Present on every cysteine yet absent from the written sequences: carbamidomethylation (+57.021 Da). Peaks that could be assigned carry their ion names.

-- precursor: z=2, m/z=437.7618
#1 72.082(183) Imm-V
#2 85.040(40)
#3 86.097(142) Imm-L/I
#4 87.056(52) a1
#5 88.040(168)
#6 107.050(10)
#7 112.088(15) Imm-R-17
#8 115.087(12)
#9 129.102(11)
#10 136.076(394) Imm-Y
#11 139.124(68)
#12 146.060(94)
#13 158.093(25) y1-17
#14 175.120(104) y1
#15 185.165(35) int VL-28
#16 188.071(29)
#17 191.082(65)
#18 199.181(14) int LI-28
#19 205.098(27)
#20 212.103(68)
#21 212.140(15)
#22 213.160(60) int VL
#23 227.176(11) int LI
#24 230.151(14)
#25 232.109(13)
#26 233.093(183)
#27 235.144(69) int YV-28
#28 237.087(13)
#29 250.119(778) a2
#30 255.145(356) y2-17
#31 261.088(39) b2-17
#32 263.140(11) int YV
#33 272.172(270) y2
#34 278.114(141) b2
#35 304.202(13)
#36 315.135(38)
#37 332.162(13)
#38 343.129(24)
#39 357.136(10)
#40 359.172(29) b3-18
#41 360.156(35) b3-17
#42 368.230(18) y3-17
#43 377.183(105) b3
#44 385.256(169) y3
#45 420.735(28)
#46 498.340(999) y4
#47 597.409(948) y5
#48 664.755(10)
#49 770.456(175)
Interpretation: NYVLIPR (prob. 0.99)
Chemical formula: C41H67N11O10
Share of listed intensity explained: 81%
Cleavages seen: 5 of 6
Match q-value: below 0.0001
Measured neutral mass: 873.509 Da
Stretches of unproven order: N1-Y2

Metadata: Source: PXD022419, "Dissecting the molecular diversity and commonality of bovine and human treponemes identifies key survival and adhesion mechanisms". Conditions of this sample: organism: Treponema phagedenis; material: cell pellet. The protease here was trypsin. Instrument | Q Exactive.